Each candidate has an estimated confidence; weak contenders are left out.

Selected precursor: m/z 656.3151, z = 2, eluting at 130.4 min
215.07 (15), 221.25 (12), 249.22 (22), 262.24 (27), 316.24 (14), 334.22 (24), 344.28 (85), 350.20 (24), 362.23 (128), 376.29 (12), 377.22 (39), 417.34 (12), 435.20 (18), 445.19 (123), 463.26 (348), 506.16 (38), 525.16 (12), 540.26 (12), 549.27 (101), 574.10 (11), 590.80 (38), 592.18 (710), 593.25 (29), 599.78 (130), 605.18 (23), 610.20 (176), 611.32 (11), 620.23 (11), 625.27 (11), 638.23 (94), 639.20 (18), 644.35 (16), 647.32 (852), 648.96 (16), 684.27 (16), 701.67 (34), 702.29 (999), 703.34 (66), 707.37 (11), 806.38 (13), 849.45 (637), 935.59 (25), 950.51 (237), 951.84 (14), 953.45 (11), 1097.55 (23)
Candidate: [Acetyl]-ATFTFPVEDSR (0.99)
Modifications: acetylation on the N-terminus; Chemical formula: C59H86N14O20; Monoisotopic mass: 1310.6143 Da; Error: +1.0 ppm; Share of listed intensity explained: 78%; Cleavages seen: 9 of 10; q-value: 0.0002; Protein match: Decapping nuclease (PAPYR_6546, A0ABQ8UGG1); Residues the ladder does not order: S10-R11
Annotated peaks: y2 = 262.24, a3 = 334.22, b3-18 = 344.28, b3 = 362.23, y3 = 377.22, b4-18 = 445.19, b4 = 463.26, y4 = 506.16, y9(2+) = 549.27, y10-18(2+) = 590.80, y10(2+) = 599.78, y5 = 605.18, b5 = 610.20, b5 13C = 611.32, precursor-18(2+) = 647.32, y6 = 702.29, y6 13C = 703.34, b6 = 707.37, y7 = 849.45, b8 = 935.59, y8 = 950.51, y9 = 1097.55

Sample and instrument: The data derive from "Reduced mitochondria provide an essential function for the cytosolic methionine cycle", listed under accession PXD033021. In terms of species, the sample is from Paratrimastix pyriformis. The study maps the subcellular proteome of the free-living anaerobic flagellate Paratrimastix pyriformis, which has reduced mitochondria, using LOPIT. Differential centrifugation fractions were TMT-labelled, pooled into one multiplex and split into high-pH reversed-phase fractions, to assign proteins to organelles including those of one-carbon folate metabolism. The sample: material: cells; tmt channels: differential centrifugation subcellular fractions (LOPIT). Digested with trypsin. Instrument = Orbitrap Fusion; fragmentation = CID. The fragment scans are low resolution (about ±0.5 m/z).